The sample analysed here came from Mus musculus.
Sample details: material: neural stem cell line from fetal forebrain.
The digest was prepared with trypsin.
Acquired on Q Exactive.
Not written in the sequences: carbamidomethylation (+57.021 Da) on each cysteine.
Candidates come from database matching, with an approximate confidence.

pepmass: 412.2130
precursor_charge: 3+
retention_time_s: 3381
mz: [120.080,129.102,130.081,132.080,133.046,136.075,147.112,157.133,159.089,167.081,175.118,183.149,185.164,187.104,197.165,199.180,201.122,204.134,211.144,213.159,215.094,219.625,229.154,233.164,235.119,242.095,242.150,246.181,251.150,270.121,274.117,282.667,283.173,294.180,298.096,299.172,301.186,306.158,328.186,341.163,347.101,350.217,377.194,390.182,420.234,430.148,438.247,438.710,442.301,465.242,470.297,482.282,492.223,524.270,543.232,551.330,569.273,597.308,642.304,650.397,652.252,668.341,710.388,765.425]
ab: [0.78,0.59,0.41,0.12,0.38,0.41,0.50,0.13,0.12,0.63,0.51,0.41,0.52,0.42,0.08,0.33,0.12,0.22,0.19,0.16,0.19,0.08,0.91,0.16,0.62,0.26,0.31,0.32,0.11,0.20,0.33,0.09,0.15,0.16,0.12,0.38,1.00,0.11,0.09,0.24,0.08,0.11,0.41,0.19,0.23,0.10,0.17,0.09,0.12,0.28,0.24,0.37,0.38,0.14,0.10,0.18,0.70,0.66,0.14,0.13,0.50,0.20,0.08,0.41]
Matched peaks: 175.118 is y1+ +R, 306.158 is y2+ +M, 377.194 is y3+ +A, 492.223 is y4+ +D, 652.252 is y5+ +C, 470.297 is b4+, 465.242 is b8++, 442.301 is a4+
What it could be:
#1 KLDLICDAMR (90%)
Molecular formula: C51H91N15O16S2
Error: -3.1 ppm
Share of listed intensity explained: 14%
Backbone bonds with an ion: 6 of 9
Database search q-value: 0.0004
Source protein: Elongator complex protein 1 (Elp1, Q7TT37)
Protein's organism: Mus musculus
Order not shown by the fragments: K1-L4